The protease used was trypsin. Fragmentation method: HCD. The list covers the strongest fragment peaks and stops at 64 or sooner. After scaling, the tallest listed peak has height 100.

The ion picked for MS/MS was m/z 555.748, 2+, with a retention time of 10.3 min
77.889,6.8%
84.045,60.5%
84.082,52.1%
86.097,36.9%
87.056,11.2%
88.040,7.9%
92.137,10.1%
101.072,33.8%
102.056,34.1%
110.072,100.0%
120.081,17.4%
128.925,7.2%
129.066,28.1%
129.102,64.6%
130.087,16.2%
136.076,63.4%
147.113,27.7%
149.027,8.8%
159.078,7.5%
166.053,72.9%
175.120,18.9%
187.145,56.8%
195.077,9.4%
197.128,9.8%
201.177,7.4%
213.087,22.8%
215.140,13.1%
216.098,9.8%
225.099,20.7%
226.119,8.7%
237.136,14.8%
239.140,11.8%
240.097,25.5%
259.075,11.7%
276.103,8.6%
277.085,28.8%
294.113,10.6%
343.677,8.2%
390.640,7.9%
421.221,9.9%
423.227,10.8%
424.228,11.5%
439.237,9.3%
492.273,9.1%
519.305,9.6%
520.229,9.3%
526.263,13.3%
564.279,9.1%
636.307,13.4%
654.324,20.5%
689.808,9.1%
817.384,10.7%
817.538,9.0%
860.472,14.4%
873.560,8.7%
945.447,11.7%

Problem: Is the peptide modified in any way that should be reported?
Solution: Yes, the peptide is modified: oxidation on M9.

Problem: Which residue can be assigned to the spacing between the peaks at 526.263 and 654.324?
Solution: Gap of 128.061 observed, consistent with residue mass 128.059 for glutamine (Q).

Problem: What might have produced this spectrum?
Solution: TISHSQYQM[Oxidation]
Est. probability: 99%

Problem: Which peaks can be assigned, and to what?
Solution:
* 166.05 = y1
* 294.11 = y2
* 215.14 = b2
* 439.24 = b4
* 526.26 = b5
* 654.32 = b6
* 817.38 = b7
* 945.45 = b8
* 102.06 = y1-64
* 276.10 = y2-18
* 277.09 = y2-17
* 197.13 = b2-18
* 421.22 = b4-18
* 636.31 = b6-18
* 187.15 = a2
* 216.10 = int(SQ)
* 225.10 = int(SH)
* 84.05 = immonium Q-17
* 86.10 = immonium L/I
* 101.07 = immonium Q
* 110.07 = immonium H
* 136.08 = immonium Y

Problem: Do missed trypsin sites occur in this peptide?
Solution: The peptide contains none.

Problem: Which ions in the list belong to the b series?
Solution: b2, b4, b5, b6, b7 and b8.

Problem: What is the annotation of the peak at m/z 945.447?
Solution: m/z 945.447 represents b8, namely the first 8 residues (TISHSQYQ), charge 1+.